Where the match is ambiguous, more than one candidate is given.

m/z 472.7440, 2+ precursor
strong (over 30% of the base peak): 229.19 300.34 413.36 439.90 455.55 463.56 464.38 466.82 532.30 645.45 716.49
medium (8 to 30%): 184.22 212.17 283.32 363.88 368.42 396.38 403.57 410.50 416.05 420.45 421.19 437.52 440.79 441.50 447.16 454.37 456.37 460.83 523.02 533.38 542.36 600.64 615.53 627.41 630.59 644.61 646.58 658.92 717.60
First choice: NNAIEAANK - very high
Chemical formula: C38H65N13O15
Bond coverage: 5 of 8
Measured neutral mass: 943.473 Da
Stretches of unproven order: A6-K9
Annotation:
532.30	y5+
645.45	y6+
716.49	y7+
416.05	y8++
229.19	b2+
300.34	b3+
413.36	b4+
542.36	b5+
627.41	y6-H2O+
212.17	b2-NH3+
283.32	b3-NH3+
463.56	precursor-H2O++
533.38	y5+ isotope
646.58	y6+ isotope
717.60	y7+ isotope

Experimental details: Species listed for the study: Bathymodiolus thermophilus and Bathymodiolus azoricus. The sample: material: gill tissue. Digestion was done with trypsin. Fragment tolerance: 0.5 m/z.